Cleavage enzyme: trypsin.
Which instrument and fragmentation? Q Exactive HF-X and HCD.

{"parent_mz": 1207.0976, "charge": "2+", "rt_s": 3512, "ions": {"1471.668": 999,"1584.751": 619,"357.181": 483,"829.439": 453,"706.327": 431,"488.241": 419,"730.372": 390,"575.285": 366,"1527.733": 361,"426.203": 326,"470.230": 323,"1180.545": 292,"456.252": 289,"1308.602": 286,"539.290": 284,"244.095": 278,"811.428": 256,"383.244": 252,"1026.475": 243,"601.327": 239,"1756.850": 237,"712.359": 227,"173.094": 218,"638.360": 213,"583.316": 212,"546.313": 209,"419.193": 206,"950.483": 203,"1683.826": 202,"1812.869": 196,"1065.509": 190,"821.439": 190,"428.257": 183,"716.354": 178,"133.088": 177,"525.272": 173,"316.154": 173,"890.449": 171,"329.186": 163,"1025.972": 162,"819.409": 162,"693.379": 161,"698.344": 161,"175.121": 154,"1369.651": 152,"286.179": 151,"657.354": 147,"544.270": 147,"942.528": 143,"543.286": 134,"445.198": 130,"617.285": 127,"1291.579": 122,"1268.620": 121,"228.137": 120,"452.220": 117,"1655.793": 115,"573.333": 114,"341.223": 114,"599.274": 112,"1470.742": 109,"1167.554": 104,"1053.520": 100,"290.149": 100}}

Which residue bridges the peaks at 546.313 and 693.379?
Subtraction gives 147.066, which matches the residue mass of phenylalanine (F) (147.068).

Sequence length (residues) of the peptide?
The peptide has 21 residues.

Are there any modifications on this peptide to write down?
No, nothing to report.

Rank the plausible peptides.
  TALSDIEVIYQDDEGAFYHVK (confident, 99%)

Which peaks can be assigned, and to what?
- y12, 1471.668
- y13, 1584.751
- b8, 829.439
- b5, 488.241
- b7, 730.372
- b5-H2O, 470.230
- y10, 1180.545
- y11, 1308.602
- internal QD, 244.095
- b8-H2O, 811.428
- y3, 383.244
- b6, 601.327
- b7-H2O, 712.359
- b2, 173.094
- b6-H2O, 583.316
- y4, 546.313
- y8, 950.483
- y14, 1683.826
- y15, 1812.869
- y9, 1065.509
- y7, 821.439
- internal LSD, 316.154
- y5, 693.379
- b3, 286.179
- b9, 942.528
- internal SDIE, 445.198
- y11-NH3, 1291.579
- a6, 573.333

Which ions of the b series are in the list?
b2, b3, b5, b6, b7, b8 and b9.

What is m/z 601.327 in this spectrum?
m/z 601.327 is labelled b6, which refers to the first 6 residues (TALSDI), charge 1+.

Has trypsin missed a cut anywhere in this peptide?
Count: 0.

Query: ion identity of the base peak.
m/z 1471.668 is assigned as y12, that is, the last 12 residues (YQDDEGAFYHVK), charge 1+.